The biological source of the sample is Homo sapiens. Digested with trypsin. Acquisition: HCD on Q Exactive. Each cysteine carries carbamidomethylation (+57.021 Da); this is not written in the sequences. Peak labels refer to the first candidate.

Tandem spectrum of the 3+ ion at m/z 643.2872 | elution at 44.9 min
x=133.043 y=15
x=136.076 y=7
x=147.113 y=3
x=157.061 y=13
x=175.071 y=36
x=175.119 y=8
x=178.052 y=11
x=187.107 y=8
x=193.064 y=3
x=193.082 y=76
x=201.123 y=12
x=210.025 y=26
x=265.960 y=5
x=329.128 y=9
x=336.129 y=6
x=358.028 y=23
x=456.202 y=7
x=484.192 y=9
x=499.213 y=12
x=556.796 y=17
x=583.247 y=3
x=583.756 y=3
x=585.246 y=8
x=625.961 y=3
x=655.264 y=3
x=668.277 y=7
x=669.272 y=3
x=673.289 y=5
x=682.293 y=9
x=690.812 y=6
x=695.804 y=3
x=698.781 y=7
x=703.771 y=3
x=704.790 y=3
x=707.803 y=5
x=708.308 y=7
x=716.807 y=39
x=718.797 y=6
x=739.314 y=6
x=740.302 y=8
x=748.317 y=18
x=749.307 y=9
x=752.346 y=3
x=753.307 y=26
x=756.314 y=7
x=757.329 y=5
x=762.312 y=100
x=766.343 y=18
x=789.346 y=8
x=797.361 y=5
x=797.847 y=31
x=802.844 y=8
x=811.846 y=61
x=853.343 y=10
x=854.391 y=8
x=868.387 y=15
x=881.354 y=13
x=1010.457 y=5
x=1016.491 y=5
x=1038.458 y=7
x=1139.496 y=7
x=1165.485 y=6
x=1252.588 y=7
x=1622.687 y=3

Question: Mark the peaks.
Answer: 193.082: y2+, 187.107: b2+, 484.192: b4+, 585.246: b5+, 1165.485: b9+, 583.247: b9++, 682.293: b11++, 762.312: b12++, 1622.687: b13+, 811.846: b13++, 868.387: b14++, 175.071: y2-H2O+, 329.128: b3-H2O+, 668.277: b6-H2O+, 673.289: b11-H2O++, 753.307: b12-H2O++, 802.844: b13-H2O++, 456.202: a4+, 201.123: int IS, 133.043: imm. C(cam), 136.076: imm. Y

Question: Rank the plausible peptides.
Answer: VSCHTTCYRPTCVISS (firm, 99%)

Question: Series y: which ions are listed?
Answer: y2.

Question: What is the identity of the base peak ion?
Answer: At m/z 762.312: b12++, corresponding to the first 12 residues (VSCHTTCYRPTC), charge 2+.

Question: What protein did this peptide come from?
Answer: Keratin-associated protein 4-9 (KRTAP4-9, Q9BYQ8), residues 183 to 198 (not unique: other genes encoding it, 1).